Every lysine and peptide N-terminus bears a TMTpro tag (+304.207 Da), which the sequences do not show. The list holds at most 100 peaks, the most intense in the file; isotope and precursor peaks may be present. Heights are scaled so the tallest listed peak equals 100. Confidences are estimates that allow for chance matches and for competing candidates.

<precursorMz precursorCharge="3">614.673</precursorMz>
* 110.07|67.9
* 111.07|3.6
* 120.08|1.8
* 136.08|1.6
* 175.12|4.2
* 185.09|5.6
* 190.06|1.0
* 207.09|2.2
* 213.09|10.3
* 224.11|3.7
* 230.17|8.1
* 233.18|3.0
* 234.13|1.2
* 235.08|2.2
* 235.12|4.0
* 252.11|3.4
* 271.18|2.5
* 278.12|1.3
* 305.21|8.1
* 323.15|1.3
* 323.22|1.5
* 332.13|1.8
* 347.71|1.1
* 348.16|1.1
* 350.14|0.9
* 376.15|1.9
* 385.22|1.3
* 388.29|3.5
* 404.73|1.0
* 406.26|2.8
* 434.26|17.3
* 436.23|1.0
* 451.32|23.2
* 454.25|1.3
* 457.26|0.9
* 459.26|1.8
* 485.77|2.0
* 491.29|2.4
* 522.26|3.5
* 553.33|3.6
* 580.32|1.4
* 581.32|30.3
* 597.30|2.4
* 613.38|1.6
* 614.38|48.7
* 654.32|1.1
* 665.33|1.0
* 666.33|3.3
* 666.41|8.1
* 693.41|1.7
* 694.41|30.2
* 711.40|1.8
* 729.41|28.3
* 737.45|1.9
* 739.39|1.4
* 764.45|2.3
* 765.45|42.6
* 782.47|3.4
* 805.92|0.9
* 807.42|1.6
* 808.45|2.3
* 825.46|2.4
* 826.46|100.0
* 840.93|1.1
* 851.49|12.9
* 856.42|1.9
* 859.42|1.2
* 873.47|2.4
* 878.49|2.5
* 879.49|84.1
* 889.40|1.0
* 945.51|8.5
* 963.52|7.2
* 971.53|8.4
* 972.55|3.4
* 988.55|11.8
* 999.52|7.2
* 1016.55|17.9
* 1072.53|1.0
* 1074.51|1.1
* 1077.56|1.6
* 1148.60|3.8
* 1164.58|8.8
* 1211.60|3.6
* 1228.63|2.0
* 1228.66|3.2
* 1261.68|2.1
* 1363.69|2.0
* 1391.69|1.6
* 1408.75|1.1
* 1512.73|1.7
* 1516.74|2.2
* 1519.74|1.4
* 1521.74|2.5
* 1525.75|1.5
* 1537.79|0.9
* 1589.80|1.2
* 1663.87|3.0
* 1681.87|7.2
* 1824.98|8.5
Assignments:
451.32,y(1)
729.41,y(3)
826.46,y(4)
963.52,y(5)
1077.56,y(6)
1148.60,y(7)
1261.68,y(8)
1408.75,y(9)
434.26,b(1)
581.32,b(2)
694.41,b(3)
765.45,b(4)
879.49,b(5)
1016.55,b(6)
1228.63,b(8)
1391.69,b(9)
711.40,y(3)-H2O
808.45,y(4)-H2O
404.73,y(4)-H2O++
945.51,y(5)-H2O
999.52,b(6)-NH3
1211.60,b(8)-NH3
406.26,a(1)
553.33,a(2)
666.41,a(3)
737.45,a(4)
851.49,a(5)
988.55,a(6)
1363.69,a(9)
185.09,int PD-CO
213.09,int PD
224.11,int NH-CO
235.12,int HP
252.11,int NH
323.15,int ANH
350.14,int HPD
376.15,int PDY
436.23,int IANH
110.07,imm(H)
120.08,imm(F)
136.08,imm(Y)
305.21,tag ion
111.07,imm(H) iso1
Match: EFIANHPDYK, secure, 99%
Elemental formula: C73[13C]14H130N16[15N]4O23
Calculated mass: 1840.9969 Da
Share of listed intensity explained: 75%
Bonds covered: 9 of 9
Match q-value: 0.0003
Residues whose order the peaks leave open: none

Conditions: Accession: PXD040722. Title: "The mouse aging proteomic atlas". Sample origin: Mus musculus. Experimental condition: strain: C57BL/6J; genotype: wild type; mixed in run: ages 6, 15, 24 and 30 months. Digestion was done with trypsin. Recorded on Orbitrap Fusion Lumos.